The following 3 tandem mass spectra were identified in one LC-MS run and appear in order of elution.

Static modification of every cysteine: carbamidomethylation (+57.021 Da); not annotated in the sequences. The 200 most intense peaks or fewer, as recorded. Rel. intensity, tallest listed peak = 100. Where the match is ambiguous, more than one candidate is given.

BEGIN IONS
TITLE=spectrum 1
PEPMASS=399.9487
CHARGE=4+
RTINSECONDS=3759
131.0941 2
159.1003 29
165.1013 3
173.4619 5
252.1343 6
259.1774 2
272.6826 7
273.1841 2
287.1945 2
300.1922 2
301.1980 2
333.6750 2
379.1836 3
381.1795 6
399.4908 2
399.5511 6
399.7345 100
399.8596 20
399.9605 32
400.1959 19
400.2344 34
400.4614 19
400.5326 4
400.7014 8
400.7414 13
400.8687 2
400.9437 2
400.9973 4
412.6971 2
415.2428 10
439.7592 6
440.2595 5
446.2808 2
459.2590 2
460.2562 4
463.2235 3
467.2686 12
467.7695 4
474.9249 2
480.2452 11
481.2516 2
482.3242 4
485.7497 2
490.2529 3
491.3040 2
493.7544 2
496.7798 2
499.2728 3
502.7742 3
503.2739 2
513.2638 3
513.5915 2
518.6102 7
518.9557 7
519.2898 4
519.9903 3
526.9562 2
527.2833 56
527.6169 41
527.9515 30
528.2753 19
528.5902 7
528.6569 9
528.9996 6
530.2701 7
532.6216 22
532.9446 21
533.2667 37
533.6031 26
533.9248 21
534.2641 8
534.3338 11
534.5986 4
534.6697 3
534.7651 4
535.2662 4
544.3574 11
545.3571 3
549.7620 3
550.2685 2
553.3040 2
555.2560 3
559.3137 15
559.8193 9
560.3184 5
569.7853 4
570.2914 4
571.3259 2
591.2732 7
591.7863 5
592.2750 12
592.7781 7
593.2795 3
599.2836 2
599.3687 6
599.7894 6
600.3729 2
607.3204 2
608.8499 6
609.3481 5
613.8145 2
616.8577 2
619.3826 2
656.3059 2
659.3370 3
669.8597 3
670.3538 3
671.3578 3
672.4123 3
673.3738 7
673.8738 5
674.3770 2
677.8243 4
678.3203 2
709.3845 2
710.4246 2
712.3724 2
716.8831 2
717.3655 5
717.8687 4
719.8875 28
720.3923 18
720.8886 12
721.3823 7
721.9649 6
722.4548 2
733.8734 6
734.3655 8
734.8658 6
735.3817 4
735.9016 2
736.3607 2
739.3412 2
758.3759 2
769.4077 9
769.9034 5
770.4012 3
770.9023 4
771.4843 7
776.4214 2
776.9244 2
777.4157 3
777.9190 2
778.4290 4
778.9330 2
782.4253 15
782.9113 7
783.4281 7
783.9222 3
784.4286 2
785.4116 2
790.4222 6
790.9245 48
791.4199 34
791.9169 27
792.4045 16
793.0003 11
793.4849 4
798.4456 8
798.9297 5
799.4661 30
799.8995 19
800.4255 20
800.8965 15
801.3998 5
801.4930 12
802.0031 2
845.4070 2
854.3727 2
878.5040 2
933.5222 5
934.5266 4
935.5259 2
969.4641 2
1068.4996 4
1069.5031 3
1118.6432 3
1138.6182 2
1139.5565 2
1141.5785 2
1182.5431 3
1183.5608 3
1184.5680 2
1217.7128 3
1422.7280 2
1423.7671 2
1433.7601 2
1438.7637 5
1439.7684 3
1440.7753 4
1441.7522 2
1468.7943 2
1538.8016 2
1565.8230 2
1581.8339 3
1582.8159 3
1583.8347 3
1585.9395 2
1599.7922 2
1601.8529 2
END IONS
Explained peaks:
- z1, 131.09
- z3, 301.20
- z4, 415.24
- z6++, 333.68
- z10, 1068.50
- c1, 165.10
- c6, 758.38
- c7, 845.41
- c10, 1183.56
- c10++, 592.28
- c13++, 734.37
- z5+H, 553.30
- c10++ isotope, 592.78
- c10++ 2nd isotope, 593.28
- c13++ isotope, 734.87
- z10 isotope, 1069.50
- c10 isotope, 1184.57
Shortlist:
#1 FEVHDISSNHNGLK: 0.90
Mods: none | Elemental formula: C69H105N21O23 | Mass error: -2.2 ppm | Intensity explained: 5% | Protein match: Copine-4 (Cpne4, Q8BLR2) | Precursor neutral mass: 1595.766 Da

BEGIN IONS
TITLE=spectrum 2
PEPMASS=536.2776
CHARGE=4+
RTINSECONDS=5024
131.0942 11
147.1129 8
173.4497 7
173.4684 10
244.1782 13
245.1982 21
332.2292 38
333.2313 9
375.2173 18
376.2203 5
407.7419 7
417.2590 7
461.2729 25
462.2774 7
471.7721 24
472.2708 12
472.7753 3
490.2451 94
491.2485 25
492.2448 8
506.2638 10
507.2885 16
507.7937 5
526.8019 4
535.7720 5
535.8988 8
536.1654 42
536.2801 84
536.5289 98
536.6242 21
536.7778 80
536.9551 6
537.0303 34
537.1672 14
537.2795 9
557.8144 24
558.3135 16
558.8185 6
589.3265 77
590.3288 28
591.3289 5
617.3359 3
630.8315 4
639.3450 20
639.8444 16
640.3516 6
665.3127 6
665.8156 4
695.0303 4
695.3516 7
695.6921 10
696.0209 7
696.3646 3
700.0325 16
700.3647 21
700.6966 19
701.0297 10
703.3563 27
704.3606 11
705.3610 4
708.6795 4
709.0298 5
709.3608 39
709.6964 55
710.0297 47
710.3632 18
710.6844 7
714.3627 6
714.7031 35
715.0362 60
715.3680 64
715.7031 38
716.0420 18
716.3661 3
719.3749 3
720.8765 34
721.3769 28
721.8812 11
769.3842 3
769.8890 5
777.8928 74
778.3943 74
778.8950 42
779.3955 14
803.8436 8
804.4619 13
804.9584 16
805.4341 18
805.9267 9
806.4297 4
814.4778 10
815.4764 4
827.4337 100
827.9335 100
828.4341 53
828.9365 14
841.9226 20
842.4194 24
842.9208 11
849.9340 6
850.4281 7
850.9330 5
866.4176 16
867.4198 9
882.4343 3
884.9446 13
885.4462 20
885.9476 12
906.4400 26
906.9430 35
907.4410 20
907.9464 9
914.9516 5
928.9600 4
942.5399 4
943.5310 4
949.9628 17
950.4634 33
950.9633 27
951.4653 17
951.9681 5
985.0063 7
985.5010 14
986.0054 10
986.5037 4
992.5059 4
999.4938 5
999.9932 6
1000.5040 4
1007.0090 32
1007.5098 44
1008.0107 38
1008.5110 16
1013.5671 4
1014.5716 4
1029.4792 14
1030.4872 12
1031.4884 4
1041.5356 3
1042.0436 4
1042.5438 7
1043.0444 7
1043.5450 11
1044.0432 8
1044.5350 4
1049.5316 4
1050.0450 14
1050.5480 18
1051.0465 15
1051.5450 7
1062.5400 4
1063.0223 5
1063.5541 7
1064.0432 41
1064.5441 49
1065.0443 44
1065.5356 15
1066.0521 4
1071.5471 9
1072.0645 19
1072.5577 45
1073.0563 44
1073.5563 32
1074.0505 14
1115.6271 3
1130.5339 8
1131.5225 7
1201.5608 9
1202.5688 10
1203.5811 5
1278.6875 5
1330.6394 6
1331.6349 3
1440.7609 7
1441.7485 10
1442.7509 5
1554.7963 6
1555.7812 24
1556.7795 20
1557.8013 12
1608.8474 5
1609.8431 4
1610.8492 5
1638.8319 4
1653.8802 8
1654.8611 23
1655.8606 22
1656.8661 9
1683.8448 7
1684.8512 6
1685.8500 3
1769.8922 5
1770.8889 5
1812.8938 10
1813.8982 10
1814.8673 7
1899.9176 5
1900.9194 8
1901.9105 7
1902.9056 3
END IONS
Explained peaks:
- y1, 147.11
- y4, 506.26
- y6, 719.37
- y7, 882.43
- z1, 131.09
- z2, 244.18
- z3, 375.22
- z4, 490.25
- z7, 866.42
- z8, 1029.48
- z9, 1130.53
- z10, 1201.56
- z11++, 665.31
- z14++, 841.92
- z15++, 906.44
- z16++, 949.96
- z17++, 999.49
- c2, 245.20
- c3, 332.23
- c4, 461.27
- c5, 589.33
- c7, 814.48
- c7++, 407.74
- c8, 942.54
- c8++, 471.77
- c9, 1013.57
- c9++, 507.29
- c10++, 557.81
- c11++, 639.35
- c12, 1440.76
- c12++, 720.88
- c13, 1554.80
- c13++, 777.89
- c14, 1653.88
- c14++, 827.43
- c15++, 884.94
- c16, 1899.92
- c16++, 950.46
- c17++, 1007.01
- z6+H, 704.36
- z8+H, 1030.49
- z10+H, 1202.57
- z11+H, 1330.64
- z13+H, 1555.78
- z14+H, 1683.84
- z15+H, 1812.89
- parent++++, 536.28
- parent+++, 714.70
- parent++, 1071.55
- c3 isotope, 333.23
- z3 isotope, 376.22
- c4 isotope, 462.28
- c8++ isotope, 472.27
- c8++ 2nd isotope, 472.78
- z4 isotope, 491.25
- c9++ isotope, 507.79
- parent++++ isotope, 536.53
- parent++++ 2nd isotope, 536.78
- parent++++ 3rd isotope, 537.03
- c10++ isotope, 558.31
- c10++ 2nd isotope, 558.82
- c5 isotope, 590.33
- c5 2nd isotope, 591.33
- c11++ isotope, 639.84
- c11++ 2nd isotope, 640.35
- z11++ isotope, 665.82
- z6+H isotope, 705.36
- parent+++ isotope, 715.04
- parent+++ 2nd isotope, 715.37
- parent+++ 3rd isotope, 715.70
- c12++ isotope, 721.38
- c12++ 2nd isotope, 721.88
- c13++ isotope, 778.39
- c13++ 2nd isotope, 778.90
- c13++ 3rd isotope, 779.40
- c7 isotope, 815.48
- c14++ isotope, 827.93
- c14++ 2nd isotope, 828.43
- c14++ 3rd isotope, 828.94
- z14++ isotope, 842.42
- z14++ 2nd isotope, 842.92
- z7 isotope, 867.42
- c15++ isotope, 885.45
- c15++ 2nd isotope, 885.95
- z15++ isotope, 906.94
- z15++ 2nd isotope, 907.44
- z15++ 3rd isotope, 907.95
- c16++ isotope, 950.96
- c16++ 2nd isotope, 951.47
- c16++ 3rd isotope, 951.97
- z17++ isotope, 999.99
- c17++ isotope, 1007.51
- c17++ 2nd isotope, 1008.01
- c17++ 3rd isotope, 1008.51
- c9 isotope, 1014.57
- z8+H isotope, 1031.49
- z10+H isotope, 1203.58
- z11+H isotope, 1331.63
- z13+H isotope, 1556.78
- z14+H isotope, 1684.85
- z14+H 2nd isotope, 1685.85
- z15+H isotope, 1813.90
- c16 isotope, 1900.92
- c16 2nd isotope, 1901.91
- c16 3rd isotope, 1902.91
Shortlist:
#1 KVSEQKPQATYYNVDMLK: 0.99
Mods: none | Elemental formula: C95H152N24O30S | Mass error: -0.7 ppm | Intensity explained: 66% | Protein match: SH3-containing GRB2-like protein 3-interacting protein 1 (Sgip1, Q8VD37) | Precursor neutral mass: 2141.081 Da

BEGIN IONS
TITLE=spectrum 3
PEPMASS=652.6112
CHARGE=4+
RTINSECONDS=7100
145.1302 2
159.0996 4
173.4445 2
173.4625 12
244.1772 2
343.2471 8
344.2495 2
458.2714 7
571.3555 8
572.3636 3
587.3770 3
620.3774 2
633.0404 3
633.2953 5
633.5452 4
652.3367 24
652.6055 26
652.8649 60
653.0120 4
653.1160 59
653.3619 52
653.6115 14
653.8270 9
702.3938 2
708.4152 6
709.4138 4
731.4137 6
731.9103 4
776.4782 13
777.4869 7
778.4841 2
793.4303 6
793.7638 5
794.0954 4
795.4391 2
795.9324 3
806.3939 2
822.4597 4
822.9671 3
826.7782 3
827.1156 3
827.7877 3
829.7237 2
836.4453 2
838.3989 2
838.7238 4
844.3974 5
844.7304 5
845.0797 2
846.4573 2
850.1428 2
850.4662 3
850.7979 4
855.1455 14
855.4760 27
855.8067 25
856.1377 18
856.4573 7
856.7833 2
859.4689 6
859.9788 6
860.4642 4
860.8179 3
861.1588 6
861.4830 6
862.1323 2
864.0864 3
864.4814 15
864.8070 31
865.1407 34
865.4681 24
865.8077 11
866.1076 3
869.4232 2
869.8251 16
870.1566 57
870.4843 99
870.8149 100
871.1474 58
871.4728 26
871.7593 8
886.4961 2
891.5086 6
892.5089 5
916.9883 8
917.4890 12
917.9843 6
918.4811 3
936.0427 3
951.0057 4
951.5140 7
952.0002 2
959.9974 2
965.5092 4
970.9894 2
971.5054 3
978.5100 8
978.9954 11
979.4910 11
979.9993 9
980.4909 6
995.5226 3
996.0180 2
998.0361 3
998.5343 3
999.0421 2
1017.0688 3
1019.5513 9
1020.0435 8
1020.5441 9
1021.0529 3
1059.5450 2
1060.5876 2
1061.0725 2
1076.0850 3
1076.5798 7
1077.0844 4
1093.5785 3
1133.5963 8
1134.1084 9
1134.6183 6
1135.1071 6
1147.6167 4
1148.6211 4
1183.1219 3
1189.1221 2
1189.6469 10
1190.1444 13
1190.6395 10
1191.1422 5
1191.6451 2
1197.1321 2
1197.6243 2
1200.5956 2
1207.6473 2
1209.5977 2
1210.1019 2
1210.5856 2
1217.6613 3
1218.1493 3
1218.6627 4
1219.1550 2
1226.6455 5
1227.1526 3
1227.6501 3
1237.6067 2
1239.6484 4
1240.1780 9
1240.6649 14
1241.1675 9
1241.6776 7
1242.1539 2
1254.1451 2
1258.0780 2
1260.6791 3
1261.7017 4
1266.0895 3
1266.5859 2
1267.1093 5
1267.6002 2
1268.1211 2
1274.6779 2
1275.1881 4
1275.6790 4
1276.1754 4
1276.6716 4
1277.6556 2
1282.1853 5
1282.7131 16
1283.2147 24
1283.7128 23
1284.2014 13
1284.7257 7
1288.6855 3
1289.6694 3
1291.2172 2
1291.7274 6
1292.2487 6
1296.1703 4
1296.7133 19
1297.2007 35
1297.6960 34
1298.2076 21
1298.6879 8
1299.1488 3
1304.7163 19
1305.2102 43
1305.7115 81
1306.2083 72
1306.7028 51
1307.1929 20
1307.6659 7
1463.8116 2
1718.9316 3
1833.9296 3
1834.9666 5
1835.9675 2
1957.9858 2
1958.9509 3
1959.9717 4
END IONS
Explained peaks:
- y5, 587.38
- z2, 244.18
- z3, 343.25
- z4, 458.27
- z5, 571.36
- z6, 708.42
- z8, 965.51
- z9, 1093.58
- z13++, 731.41
- z14++, 795.44
- z16++, 916.99
- z20++, 1189.12
- z21++, 1239.65
- c5, 620.38
- c6, 776.48
- c7, 891.51
- c8, 1019.55
- c9, 1147.62
- c10, 1260.68
- c14++, 822.46
- c15++, 886.50
- c16++, 951.01
- c18++, 1076.09
- c19++, 1133.60
- c20++, 1183.12
- c21+++, 826.78
- z5+H, 572.36
- z15+H, 1718.93
- parent++++, 652.61
- z3 isotope, 344.25
- z6 isotope, 709.41
- z13++ isotope, 731.91
- c6 isotope, 777.49
- c6 2nd isotope, 778.48
- c14++ isotope, 822.97
- c21+++ isotope, 827.12
- c7 isotope, 892.51
- z16++ isotope, 917.49
- z16++ 2nd isotope, 917.98
- z16++ 3rd isotope, 918.48
- c16++ isotope, 951.51
- c18++ isotope, 1076.58
- c18++ 2nd isotope, 1077.08
- c9 isotope, 1148.62
Shortlist:
#1 LTLFQRDQQLAALQQEHLDVIK: 0.99
Mods: none | Elemental formula: C116H191N33O35 | Mass error: -0.9 ppm | Intensity explained: 12% | Protein match: Golgin subfamily A member 3 (Golga3, P55937) | Precursor neutral mass: 2606.416 Da

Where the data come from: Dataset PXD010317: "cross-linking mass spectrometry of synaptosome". The biological source of the sample is Mus musculus. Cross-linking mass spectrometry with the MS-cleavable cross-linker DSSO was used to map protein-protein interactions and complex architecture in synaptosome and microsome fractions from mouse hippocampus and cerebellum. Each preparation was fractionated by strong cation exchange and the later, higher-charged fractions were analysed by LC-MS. The sample was digested using trypsin. Data were collected with ETD fragmentation on LTQ Orbitrap Elite.